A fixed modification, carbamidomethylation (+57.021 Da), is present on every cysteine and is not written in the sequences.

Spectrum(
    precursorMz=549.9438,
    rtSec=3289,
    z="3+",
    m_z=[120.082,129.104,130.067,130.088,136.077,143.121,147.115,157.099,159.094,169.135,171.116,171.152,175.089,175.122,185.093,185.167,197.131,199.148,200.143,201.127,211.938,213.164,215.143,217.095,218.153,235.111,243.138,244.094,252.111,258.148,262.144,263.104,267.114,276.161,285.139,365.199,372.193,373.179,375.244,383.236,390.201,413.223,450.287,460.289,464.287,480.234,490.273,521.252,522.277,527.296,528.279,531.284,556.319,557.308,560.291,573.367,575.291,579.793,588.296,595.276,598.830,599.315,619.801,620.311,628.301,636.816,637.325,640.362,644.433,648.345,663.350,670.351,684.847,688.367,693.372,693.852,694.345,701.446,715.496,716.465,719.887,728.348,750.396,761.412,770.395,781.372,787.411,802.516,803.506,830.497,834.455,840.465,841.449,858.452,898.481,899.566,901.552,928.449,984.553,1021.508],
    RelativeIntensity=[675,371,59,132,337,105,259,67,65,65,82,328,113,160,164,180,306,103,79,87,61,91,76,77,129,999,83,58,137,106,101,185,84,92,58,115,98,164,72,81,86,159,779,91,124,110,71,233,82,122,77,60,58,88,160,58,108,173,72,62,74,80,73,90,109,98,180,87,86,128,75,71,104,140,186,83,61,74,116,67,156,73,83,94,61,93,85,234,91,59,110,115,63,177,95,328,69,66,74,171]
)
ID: DFINHYANLFHEK
Reliability: 99%
Other contenders: -
From protein: Cytoplasmic dynein 1 heavy chain 1 (DYNC1H1, Q14204)
Organism: Homo sapiens
Measured neutral mass: 1646.810 Da
Fragment matches:
y1: 147.115
y2: 276.161
y3: 413.223
y4: 560.291
y6: 787.411
y7: 858.452
y8: 1021.508
y9^2+: 579.793
y10^2+: 636.816
b2: 263.104
y1-H2O: 129.104
y1-NH3: 130.088
y2-H2O: 258.148
y2-NH3^2+: 130.067
y6-NH3: 770.395
y10-NH3^2+: 628.301
y11-NH3^2+: 684.847
a2: 235.111
INH internal: 365.199
F immonium: 120.082
Y immonium: 136.077

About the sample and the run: Organism of origin: Homo sapiens. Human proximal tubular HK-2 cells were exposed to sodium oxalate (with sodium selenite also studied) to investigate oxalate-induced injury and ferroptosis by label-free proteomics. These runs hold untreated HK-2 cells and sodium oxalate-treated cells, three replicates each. Sample conditions: strain: HK-2; material: cells; treatment: sodium oxalate. The sample was digested using trypsin. Acquired on Q Exactive with HCD.